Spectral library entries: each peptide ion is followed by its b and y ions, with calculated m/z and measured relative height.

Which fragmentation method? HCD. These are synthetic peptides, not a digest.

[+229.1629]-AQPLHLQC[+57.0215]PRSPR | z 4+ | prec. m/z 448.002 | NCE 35
x:175.119 ab:10 label:y1,
x:272.172 ab:5 label:y2,
x:301.207 ab:17 label:b1,
x:306.682 ab:2 label:y5(2+),
x:359.204 ab:7 label:y3,
x:384.201 ab:15 label:y9(3+),
x:386.698 ab:2 label:y6(2+),
x:388.734 ab:6 label:b5(2+),
x:429.266 ab:100 label:b2,
x:445.276 ab:2 label:b6(2+),
x:450.727 ab:15 label:y7(2+),
x:454.247 ab:1 label:y11(3+),
x:507.269 ab:54 label:y8(2+),
x:509.306 ab:2 label:b7(2+),
x:515.305 ab:1 label:y4,
x:526.319 ab:6 label:b3,
x:575.799 ab:66 label:y9(2+),
x:632.341 ab:10 label:y10(2+),
x:637.847 ab:1 label:b9(2+),
x:639.403 ab:21 label:b4,
x:680.867 ab:6 label:y11(2+),
x:772.388 ab:2 label:y6,
x:900.447 ab:2 label:y7,
x:1013.531 ab:1 label:y8

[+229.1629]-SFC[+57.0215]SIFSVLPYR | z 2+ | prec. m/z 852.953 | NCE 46
x:175.119 ab:80 label:y1,
x:317.202 ab:55 label:b1,
x:338.182 ab:5 label:y2,
x:435.235 ab:43 label:y3,
x:464.271 ab:33 label:b2,
x:548.319 ab:16 label:y4,
x:621.321 ab:3 label:y10(2+),
x:624.301 ab:50 label:b3,
x:647.388 ab:8 label:y5,
x:711.333 ab:100 label:b4,
x:734.420 ab:7 label:y6,
x:824.417 ab:53 label:b5,
x:881.488 ab:8 label:y7,
x:971.486 ab:25 label:b6,
x:994.572 ab:3 label:y8,
x:1058.518 ab:16 label:b7,
x:1081.604 ab:4 label:y9,
x:1241.635 ab:3 label:y10

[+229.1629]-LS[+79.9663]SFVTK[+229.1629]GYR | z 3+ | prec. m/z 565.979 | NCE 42
x:175.119 ab:100 label:y1,
x:338.182 ab:7 label:y2,
x:343.254 ab:53 label:b1,
x:376.734 ab:11 label:y4(2+),
x:395.204 ab:22 label:y3,
x:427.258 ab:16 label:y5(2+),
x:476.793 ab:14 label:y6(2+),
x:510.253 ab:3 label:b2,
x:550.327 ab:12 label:y7(2+),
x:593.843 ab:26 label:y8(2+),
x:597.285 ab:2 label:b3,
x:679.878 ab:1 label:b8(2+),
x:744.353 ab:4 label:b4,
x:752.462 ab:3 label:y4,
x:853.509 ab:8 label:y5,
x:952.578 ab:5 label:y6,
x:1186.678 ab:1 label:y8,
x:1301.727 ab:2 label:b7

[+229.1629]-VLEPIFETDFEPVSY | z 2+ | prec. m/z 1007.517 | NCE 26
x:182.081 ab:2 label:y1,
x:269.113 ab:17 label:y2,
x:329.239 ab:2 label:b1,
x:368.182 ab:3 label:y3,
x:442.323 ab:4 label:b2,
x:465.234 ab:100 label:y4,
x:571.365 ab:18 label:b3,
x:594.277 ab:5 label:y5,
x:781.502 ab:17 label:b5,
x:928.570 ab:8 label:b6,
x:1057.613 ab:8 label:b7,
x:1158.661 ab:4 label:b8,
x:1273.688 ab:8 label:b9,
x:1420.756 ab:4 label:b10,
x:1549.799 ab:14 label:b11

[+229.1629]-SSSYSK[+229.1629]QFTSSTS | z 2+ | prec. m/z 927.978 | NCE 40
x:106.050 ab:2 label:y1,
x:207.098 ab:15 label:y2,
x:294.130 ab:3 label:y3,
x:317.202 ab:100 label:b1,
x:404.234 ab:61 label:b2,
x:491.266 ab:80 label:b3,
x:549.813 ab:54 label:b6(2+),
x:613.843 ab:91 label:b7(2+),
x:654.330 ab:53 label:b4,
x:687.377 ab:58 label:b8(2+),
x:737.901 ab:33 label:b9(2+),
x:741.362 ab:42 label:b5,
x:781.417 ab:18 label:b10(2+),
x:824.933 ab:10 label:b11(2+),
x:875.457 ab:5 label:b12(2+),
x:1098.620 ab:5 label:b6,
x:1201.626 ab:9 label:y9,
x:1226.678 ab:5 label:b7,
x:1364.690 ab:4 label:y10

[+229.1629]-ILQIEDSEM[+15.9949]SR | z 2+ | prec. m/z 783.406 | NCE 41
x:175.119 ab:44 label:y1,
x:262.151 ab:24 label:y2,
x:343.254 ab:100 label:b1,
x:409.186 ab:3 label:y3,
x:456.338 ab:54 label:b2,
x:538.229 ab:1 label:y4,
x:584.397 ab:81 label:b3,
x:625.261 ab:9 label:y5,
x:697.481 ab:31 label:b4,
x:826.524 ab:17 label:b5,
x:941.551 ab:36 label:b6,
x:1028.583 ab:11 label:b7,
x:1157.625 ab:11 label:b8

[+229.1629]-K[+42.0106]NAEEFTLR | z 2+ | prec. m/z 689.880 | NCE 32
x:175.119 ab:100 label:y1,
x:288.203 ab:9 label:y2,
x:357.703 ab:9 label:b4(2+),
x:389.251 ab:9 label:y3,
x:400.276 ab:61 label:b1,
x:422.224 ab:9 label:b5(2+),
x:514.319 ab:30 label:b2,
x:536.319 ab:53 label:y4,
x:546.282 ab:21 label:b7(2+),
x:585.356 ab:23 label:b3,
x:665.362 ab:41 label:y5,
x:714.398 ab:64 label:b4,
x:794.404 ab:11 label:y6,
x:843.441 ab:93 label:b5,
x:865.441 ab:18 label:y7,
x:979.484 ab:58 label:y8,
x:990.509 ab:36 label:b6,
x:1091.557 ab:41 label:b7,
x:1204.641 ab:18 label:b8

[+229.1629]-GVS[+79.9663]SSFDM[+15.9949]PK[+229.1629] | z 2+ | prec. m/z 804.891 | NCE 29
x:287.192 ab:26 label:b1,
x:376.276 ab:39 label:y1,
x:386.260 ab:43 label:b2,
x:473.328 ab:100 label:y2,
x:553.258 ab:7 label:b3,
x:620.364 ab:78 label:y3,
x:735.391 ab:7 label:y4,
x:882.459 ab:6 label:y5,
x:969.491 ab:7 label:y6,
x:989.418 ab:39 label:b7,
x:1056.523 ab:17 label:y7,
x:1136.453 ab:7 label:b8